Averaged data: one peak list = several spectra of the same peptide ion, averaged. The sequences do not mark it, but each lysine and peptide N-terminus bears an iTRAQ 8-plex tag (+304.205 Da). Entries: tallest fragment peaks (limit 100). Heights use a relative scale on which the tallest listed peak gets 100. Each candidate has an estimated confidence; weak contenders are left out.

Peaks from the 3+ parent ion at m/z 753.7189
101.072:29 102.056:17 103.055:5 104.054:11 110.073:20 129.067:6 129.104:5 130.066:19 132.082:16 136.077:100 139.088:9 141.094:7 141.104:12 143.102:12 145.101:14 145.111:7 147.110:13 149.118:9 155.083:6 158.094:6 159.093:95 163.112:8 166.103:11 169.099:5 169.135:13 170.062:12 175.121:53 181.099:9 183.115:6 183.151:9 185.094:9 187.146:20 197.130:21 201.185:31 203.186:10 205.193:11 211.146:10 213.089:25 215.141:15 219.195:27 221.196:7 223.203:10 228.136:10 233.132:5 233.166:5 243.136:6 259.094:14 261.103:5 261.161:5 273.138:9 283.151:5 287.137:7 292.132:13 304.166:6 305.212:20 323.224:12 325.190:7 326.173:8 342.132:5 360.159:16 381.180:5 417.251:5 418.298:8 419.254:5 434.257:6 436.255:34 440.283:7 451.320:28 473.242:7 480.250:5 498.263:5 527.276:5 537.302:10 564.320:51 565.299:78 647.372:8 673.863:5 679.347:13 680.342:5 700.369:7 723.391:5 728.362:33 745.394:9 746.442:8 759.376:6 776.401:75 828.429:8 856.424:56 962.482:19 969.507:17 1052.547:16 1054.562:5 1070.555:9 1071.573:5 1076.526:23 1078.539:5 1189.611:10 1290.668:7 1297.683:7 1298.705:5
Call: MEYQLTLNWPDFLER
Posterior probability: 0.99
PTMs: only the fixed ones | Order not shown by the fragments: none
Ion assignments: immonium Q = 101.072; immonium E = 102.056; immonium M = 104.054; immonium Y = 136.077; y1-NH3 = 158.094; immonium W = 159.093; y1 = 175.121; int. PD-CO = 185.094; int. LT-CO = 187.146; int. LT-H2O = 197.130; int. PD = 213.089; int. LT = 215.141; int. LN = 228.136; int. FL-CO = 233.166; int. LE = 243.136; int. FL = 261.161; y2-NH3 = 287.137; int. YQ = 292.132; y2 = 304.166; tag ion = 305.212; int. PDF = 360.159; y3 = 417.251; b1 = 436.255; int. PDFL = 473.242; a2 = 537.302; y4 = 564.320; b2 = 565.299; y5 = 679.347; y5 iso1 = 680.342; a3 = 700.369; b3 = 728.362; y6-NH3 = 759.376; y6 = 776.401; a4 = 828.429; b4 = 856.424; y7 = 962.482; b5 = 969.507; b6-H2O = 1052.547; b6 = 1070.555; b6 iso1 = 1071.573; y8 = 1076.526; y9 = 1189.611; y10 = 1290.668; b8 = 1297.683; b8 iso1 = 1298.705

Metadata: This one is from Escherichia coli. Fragmentation was done with HCD.